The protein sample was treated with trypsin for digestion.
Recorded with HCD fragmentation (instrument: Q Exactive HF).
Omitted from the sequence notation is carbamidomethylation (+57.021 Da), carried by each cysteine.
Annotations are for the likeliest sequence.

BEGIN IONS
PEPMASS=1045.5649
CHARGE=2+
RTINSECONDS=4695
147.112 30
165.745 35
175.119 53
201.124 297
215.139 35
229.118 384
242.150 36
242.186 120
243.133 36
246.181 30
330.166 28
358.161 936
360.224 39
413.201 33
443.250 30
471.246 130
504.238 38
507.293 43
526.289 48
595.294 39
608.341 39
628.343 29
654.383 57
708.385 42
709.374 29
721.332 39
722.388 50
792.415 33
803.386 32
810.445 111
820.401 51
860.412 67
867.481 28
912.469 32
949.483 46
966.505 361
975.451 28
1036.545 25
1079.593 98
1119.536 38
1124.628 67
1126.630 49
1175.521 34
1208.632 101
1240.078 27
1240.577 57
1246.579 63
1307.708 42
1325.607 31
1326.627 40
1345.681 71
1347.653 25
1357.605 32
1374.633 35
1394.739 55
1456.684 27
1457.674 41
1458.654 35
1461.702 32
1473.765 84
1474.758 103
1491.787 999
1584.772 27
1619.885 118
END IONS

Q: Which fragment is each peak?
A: 147.11 y1 | 246.18 y2 | 360.22 y3 | 507.29 y4 | 608.34 y5 | 722.39 y6 | 966.51 y8 | 1079.59 y9 | 1208.63 y10 | 1307.71 y11 | 1394.74 y12 | 1491.79 y13 | 1619.89 y14 | 810.45 y14(2+) | 229.12 b2 | 358.16 b3 | 471.25 b4 | 1124.63 b10 | 792.42 b14(2+) | 949.48 y8-NH3 | 1473.77 y13-H2O | 1474.76 y13-NH3 | 201.12 a2 | 330.17 a3 | 443.25 a4 | 215.14 internal IE-CO | 242.19 internal IK | 243.13 internal IE | 413.20 internal PSVE | 526.29 internal PSVEL | 721.33 internal PFNTFN

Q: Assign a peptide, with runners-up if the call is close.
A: DIEIKPSVELPFNTFNVK
Conf.: confident

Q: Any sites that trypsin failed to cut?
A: No missed cleavages.

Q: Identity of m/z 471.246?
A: Assignment for m/z 471.246: b4, i.e. the first 4 residues (DIEI), charge 1+.

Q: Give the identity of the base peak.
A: m/z 1491.787 is labelled y13, which refers to the last 13 residues (PSVELPFNTFNVK), charge 1+.

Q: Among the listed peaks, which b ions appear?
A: b2, b3, b4, b10 and b14.